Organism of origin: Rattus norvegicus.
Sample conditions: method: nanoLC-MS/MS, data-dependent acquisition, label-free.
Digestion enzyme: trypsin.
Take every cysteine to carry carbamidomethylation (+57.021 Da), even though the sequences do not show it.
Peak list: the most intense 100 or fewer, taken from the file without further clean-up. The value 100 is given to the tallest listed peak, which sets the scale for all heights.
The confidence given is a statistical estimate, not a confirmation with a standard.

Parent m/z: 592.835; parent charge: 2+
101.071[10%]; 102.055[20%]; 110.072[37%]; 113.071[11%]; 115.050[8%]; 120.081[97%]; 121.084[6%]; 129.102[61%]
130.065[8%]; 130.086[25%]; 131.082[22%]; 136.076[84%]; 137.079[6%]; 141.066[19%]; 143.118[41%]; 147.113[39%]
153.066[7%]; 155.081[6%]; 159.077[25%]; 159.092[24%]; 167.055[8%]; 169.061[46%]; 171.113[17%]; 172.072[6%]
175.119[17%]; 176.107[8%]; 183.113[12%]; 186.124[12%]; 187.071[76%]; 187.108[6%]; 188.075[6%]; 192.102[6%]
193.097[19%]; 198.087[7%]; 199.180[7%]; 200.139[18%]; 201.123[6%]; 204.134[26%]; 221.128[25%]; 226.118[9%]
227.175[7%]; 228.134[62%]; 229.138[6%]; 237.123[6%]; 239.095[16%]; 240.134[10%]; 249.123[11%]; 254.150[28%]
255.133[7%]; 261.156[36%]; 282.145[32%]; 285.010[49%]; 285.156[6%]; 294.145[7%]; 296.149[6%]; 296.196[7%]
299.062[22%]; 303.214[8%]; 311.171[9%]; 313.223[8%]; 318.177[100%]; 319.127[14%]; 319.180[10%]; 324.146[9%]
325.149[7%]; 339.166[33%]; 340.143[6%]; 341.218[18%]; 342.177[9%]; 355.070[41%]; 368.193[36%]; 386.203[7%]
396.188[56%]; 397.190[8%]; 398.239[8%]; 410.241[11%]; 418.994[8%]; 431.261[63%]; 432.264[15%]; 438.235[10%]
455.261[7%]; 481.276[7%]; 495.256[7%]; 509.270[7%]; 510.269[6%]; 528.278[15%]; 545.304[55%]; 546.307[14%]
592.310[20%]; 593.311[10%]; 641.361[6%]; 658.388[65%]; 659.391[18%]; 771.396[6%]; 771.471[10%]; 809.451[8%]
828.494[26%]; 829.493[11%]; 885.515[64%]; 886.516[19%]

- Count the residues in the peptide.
  Length: 13 residues.

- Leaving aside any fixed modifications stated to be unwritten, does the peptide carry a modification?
  None.

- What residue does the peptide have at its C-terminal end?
  Residue: lysine (K).

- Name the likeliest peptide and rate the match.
  EGLGGLLNLGGGK - 99%

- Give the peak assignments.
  {"102.055": "a1", "115.050": "internal GG", "129.102": "y1-H2O", "130.086": "y1-NH3", "143.118": "internal GL-CO", "147.113": "y1", "159.077": "a2", "169.061": "b2-H2O", "171.113": "internal GL", "172.072": "internal GGG", "186.124": "y2-H2O", "187.071": "b2", "187.108": "y2-NH3", "188.075": "b2 M+1", "199.180": "internal LL-CO", "200.139": "internal LN-CO", "204.134": "y2", "227.175": "internal LL", "228.134": "internal LN", "229.138": "internal LN M+1", "261.156": "y3", "282.145": "b3-H2O", "285.156": "internal NLG", "318.177": "y4", "319.180": "y4 M+1", "339.166": "b4-H2O", "341.218": "internal LLN", "342.177": "internal NLGG", "396.188": "b5-H2O", "397.190": "b5-H2O M+1", "398.239": "internal GLLN", "431.261": "y5", "432.264": "y5 M+1", "509.270": "b6-H2O", "528.278": "y6-NH3", "545.304": "y6", "546.307": "y6 M+1", "641.361": "y7-NH3", "658.388": "y7", "659.391": "y7 M+1", "771.471": "y8", "828.494": "y9", "829.493": "y9 M+1", "885.515": "y10", "886.516": "y10 M+1"}